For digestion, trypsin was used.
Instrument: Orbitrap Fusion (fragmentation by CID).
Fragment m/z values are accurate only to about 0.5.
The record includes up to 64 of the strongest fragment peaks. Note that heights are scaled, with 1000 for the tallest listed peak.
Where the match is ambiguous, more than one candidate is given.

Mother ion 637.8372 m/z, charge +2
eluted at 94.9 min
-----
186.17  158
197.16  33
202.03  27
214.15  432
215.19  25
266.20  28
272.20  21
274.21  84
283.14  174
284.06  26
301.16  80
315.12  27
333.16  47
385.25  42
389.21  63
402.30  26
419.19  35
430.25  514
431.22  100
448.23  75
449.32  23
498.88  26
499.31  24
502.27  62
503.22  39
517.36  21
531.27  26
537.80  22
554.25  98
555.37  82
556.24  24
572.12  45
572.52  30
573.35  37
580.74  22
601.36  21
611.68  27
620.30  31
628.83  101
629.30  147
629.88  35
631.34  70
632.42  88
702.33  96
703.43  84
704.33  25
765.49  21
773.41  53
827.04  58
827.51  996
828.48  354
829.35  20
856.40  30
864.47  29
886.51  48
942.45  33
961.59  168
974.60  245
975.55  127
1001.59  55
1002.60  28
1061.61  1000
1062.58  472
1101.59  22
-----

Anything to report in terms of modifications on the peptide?
No, there is none to report.

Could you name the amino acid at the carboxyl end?
The residue is arginine (R).

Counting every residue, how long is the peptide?
11 residues.

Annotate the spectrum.
274.21: y2 +VR
389.21: y3 +D
502.27: y4 +L
601.36: y5 +V
827.51: y7 +PE
974.60: y8 +F
1061.61: y9 +S
531.27: y9^2+
214.15: b2 +NV
301.16: b3 +S
448.23: b4 +F
773.41: b7 +PEV
886.51: b8 +L
1001.59: b9 +D
197.16: b2-17
283.14: b3-18
430.25: b4-18
186.17: a2
628.83: prec-18^2+
449.32: b4 iso1
828.48: y7 iso1
975.55: y8 iso1
1002.60: b9 iso1
1062.58: y9 iso1

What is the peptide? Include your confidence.
NVSFPEVLDVR
Reliability: 0.99

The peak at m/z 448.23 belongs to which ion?
Ion: b4. m/z: 448.23. Corresponds to the first 4 residues (NVSF), charge 1+.

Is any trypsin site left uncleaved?
None present.